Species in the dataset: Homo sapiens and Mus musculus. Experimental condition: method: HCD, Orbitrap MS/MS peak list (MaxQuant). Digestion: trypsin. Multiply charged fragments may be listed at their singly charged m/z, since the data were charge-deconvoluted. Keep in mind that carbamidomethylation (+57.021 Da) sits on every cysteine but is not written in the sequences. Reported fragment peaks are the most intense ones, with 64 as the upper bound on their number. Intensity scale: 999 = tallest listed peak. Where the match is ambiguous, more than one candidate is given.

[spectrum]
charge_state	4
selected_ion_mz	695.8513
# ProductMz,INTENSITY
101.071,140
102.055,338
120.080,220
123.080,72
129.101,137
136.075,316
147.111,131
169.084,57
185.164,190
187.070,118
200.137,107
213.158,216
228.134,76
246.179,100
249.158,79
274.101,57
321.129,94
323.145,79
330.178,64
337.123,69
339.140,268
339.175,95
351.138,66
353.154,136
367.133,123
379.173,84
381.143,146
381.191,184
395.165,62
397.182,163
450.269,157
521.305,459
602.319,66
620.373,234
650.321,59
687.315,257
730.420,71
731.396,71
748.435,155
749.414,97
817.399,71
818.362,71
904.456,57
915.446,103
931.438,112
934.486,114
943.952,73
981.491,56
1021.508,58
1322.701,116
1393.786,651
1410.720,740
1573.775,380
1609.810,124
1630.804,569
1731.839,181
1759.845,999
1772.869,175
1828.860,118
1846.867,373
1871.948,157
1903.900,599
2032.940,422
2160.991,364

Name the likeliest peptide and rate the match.
MEVQRRPWLVDYGESGEQVAGFVK [99%]

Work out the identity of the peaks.
y1 147.111; y2 246.179; y4 450.269; y5 521.305; y6 620.373; y7 748.435; y9 934.486; b11 1410.720; b12 1573.775; b13 1630.804; b14 1759.845; b15 1846.867; b16 1903.900; b17 2032.940; b18 2160.991; y1-H2O 129.101; y7-NH3 731.396; b15-H2O 1828.860; int. LV-CO 185.164; int. GE 187.070; int. VQ-CO 200.137; int. LV 213.158; int. VQ 228.134; int. GES 274.101; immonium Q 101.071; immonium E 102.055; immonium F 120.080; immonium Y 136.075

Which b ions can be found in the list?
b11, b12, b13, b14, b15, b16, b17 and b18.

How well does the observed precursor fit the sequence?
The theoretical m/z is 695.8511, which gives an error of +0.3 ppm.